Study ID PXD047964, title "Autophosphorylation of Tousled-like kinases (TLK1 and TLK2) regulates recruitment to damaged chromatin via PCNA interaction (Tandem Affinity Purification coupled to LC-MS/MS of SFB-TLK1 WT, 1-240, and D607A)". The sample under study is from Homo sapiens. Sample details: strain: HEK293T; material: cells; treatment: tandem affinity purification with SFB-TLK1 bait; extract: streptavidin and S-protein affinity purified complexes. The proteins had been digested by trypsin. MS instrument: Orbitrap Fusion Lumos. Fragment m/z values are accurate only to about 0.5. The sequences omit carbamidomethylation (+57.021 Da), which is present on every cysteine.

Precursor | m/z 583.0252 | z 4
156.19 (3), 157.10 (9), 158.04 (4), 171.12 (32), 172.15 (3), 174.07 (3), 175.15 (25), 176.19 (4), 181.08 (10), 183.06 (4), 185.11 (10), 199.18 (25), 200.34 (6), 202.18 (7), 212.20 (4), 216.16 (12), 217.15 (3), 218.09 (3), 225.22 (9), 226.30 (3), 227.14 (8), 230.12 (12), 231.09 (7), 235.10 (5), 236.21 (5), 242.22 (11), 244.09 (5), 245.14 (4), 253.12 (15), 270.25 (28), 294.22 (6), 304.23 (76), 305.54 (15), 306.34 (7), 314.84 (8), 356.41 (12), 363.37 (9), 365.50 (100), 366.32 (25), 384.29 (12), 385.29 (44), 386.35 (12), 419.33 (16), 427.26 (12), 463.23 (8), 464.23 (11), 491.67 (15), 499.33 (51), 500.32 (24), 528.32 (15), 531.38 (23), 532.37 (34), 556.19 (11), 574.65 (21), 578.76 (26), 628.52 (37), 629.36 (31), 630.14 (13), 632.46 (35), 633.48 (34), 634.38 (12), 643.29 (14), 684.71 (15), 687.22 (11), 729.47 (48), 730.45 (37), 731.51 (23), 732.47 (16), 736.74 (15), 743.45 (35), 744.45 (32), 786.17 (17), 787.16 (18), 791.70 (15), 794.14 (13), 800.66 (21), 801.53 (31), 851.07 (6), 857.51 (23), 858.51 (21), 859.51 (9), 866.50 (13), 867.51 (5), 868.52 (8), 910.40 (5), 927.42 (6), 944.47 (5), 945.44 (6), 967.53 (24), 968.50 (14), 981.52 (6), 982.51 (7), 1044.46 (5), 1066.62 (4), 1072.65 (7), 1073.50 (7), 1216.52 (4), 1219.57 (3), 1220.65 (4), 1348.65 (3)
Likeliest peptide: RINN(deam)EDNSQFKDHPTLN(deam)ER
Confidence: 55%
Alternatives: RIN(deam)NEDNSQFKDHPTLN(deam)ER - 45%
Too few site-determining ions to place the modification firmly.
Source protein: Serine/threonine-protein kinase tousled-like 1 (TLK1, Q9UKI8)
Position in protein: 437-455
Organism: Homo sapiens
Peak assignments, taking the likeliest candidate: 175.15: y1 | 304.23: y2 | 419.33: y3 | 532.37: y4 | 730.45: y6 | 982.51: y8 | 556.19: y9(2+) | 794.14: y13(2+) | 270.25: b2 | 384.29: b3 | 499.33: b4 | 628.52: b5 | 314.84: b5(2+) | 743.45: b6 | 857.51: b7 | 944.47: b8 | 1072.65: b9 | 1219.57: b10 | 800.66: b13(2+) | 157.10: y1-H2O | 927.42: b8-NH3 | 242.22: a2 | 356.41: a3 | 491.67: y12(3+) or y8(2+) | 578.76: prec-H2O(4+) | 731.51: y6 13C